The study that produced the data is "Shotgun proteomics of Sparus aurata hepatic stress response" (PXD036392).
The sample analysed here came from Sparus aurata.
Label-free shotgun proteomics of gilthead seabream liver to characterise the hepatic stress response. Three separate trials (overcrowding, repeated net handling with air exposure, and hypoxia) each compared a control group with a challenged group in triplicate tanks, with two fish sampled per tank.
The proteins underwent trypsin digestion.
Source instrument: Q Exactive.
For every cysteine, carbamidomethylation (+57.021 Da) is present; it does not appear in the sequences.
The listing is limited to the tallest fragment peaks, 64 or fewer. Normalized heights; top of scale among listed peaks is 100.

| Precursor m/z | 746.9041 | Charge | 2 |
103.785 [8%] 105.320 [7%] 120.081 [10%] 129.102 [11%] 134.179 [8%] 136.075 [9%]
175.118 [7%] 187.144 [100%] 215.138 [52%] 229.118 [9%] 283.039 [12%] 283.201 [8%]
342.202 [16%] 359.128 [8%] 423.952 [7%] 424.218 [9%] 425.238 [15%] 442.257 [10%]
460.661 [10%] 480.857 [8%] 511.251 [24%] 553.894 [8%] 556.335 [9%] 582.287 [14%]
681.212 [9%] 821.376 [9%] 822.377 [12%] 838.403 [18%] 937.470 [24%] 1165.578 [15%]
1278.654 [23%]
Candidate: TILDLVQQASNYK - very high
Elemental formula: C66H109N17O22
Calculated monoisotopic mass: 1491.7933 Da
Mass error: +0.2 ppm
Share of listed intensity explained: 73%
Species: Sparus aurata
Order taken from the database: T1-I2, D4-L5, N11-K13
Peak labels: 187.144 a2, 215.138 b2, 937.470 y8, 511.251 y4, 1278.654 y11, 838.403 y7, 342.202 internal ILD, 1165.578 y10, 425.238 b4-H2O, 582.287 y5, 129.102 y1-H2O, 136.075 Y immonium, 821.376 y7-NH3, 229.118 internal LD, 424.218 y3, 556.335 b5